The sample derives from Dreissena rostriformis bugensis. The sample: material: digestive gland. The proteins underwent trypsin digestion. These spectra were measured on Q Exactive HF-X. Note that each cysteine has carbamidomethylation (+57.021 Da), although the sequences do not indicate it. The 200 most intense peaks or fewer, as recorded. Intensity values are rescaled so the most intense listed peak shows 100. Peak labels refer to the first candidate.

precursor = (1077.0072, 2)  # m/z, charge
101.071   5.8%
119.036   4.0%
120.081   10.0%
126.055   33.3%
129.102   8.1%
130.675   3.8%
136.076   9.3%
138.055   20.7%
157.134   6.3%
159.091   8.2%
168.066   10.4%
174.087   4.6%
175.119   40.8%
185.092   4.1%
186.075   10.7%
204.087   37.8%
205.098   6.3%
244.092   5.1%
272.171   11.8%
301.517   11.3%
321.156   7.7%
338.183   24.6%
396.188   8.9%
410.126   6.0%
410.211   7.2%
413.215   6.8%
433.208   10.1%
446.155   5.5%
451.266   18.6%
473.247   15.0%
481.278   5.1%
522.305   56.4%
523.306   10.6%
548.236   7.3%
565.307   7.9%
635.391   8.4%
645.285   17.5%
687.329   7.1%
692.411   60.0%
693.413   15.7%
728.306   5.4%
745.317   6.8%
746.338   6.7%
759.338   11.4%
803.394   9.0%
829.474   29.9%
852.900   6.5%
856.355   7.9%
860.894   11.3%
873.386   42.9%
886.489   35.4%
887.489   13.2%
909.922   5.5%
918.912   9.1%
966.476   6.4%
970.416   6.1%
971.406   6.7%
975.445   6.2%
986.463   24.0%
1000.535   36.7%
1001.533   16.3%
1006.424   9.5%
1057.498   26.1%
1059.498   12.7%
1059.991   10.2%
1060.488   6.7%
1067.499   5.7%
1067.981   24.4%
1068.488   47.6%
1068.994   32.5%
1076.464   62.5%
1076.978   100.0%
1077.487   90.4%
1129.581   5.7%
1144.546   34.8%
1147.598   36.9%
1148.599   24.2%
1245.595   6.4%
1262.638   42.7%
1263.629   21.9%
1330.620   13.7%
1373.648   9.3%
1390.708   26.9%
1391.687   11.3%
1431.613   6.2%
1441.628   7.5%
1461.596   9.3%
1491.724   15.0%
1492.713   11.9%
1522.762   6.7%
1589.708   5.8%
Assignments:
m/z 101.071: Imm-Q
m/z 120.081: Imm-F
m/z 136.076: Imm-Y
m/z 175.119: y1
m/z 205.098: b2
m/z 244.092: QD internal
m/z 321.156: y2-17
m/z 338.183: y2
m/z 433.208: b4
m/z 446.155: DDNT internal
m/z 451.266: y3
m/z 522.305: y4
m/z 523.306: y4 13C
m/z 548.236: b5
m/z 635.391: y5
m/z 687.329: y12-17^2+
m/z 692.411: y6
m/z 693.413: y6 13C
m/z 745.317: b7-18
m/z 803.394: y14^2+
m/z 829.474: y7
m/z 860.894: y15^2+
m/z 873.386: b8-18
m/z 886.489: y8
m/z 887.489: y8 13C
m/z 909.922: y16-17^2+
m/z 1000.535: y9
m/z 1001.533: y9 13C
m/z 1006.424: b9
m/z 1068.488: parent-17^2+
m/z 1068.994: parent-17^2+ 13C
m/z 1147.598: y10
m/z 1148.599: y10 13C
m/z 1245.595: y11-17
m/z 1262.638: y11
m/z 1373.648: y12-17
m/z 1390.708: y12
m/z 1461.596: b13
m/z 1491.724: y13
Best candidate: FGLDDNTQDFNGHGIALYR
Estimated probability: 0.99
Modified residues: none
Elemental formula: C95H137N27O31
Calculated mass: 2151.9974 Da
Precursor error: +1.1 ppm
Matched intensity: 49%
Cleavages seen: 16 of 18
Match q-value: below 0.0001
Source protein: Rab GDP dissociation inhibitor (DPMN_121140, A0A9D4GSZ6)
Residues: 175-193
Stretches of unproven order: F1-G2, L3-D4